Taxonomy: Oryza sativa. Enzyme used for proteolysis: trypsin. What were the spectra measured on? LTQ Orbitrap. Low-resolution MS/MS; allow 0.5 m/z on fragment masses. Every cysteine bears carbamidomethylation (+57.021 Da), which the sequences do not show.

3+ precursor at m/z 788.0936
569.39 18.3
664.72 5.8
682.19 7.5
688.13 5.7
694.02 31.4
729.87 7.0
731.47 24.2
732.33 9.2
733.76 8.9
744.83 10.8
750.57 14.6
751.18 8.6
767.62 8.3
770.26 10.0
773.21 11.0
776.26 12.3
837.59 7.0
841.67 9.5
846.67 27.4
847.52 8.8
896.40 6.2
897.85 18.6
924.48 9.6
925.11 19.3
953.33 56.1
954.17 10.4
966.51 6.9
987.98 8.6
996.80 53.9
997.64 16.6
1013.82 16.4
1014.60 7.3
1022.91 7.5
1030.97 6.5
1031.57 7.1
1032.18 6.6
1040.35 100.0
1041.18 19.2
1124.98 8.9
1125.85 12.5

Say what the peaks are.
y5	569.39
y19+++	694.02
y12++	729.87
y21+++	750.57
b15++	767.62
y13++	773.21
y14-H2O++	837.59
y14++	846.67
b17++	897.85
y16++	924.48
y17++	953.33
y8	966.51
y18++	996.80
y19++	1040.35
y21++	1124.98

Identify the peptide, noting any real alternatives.
IGISSGGVFSHILQHFLPHSTK
Posterior probability: 99%

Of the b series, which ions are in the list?
b15 and b17.

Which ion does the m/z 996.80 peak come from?
The peak at m/z 996.80 belongs to y18++, i.e. the last 18 residues (SGGVFSHILQHFLPHSTK), charge 2+.

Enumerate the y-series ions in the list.
y5, y8, y12, y13, y14, y16, y17, y18, y19 and y21.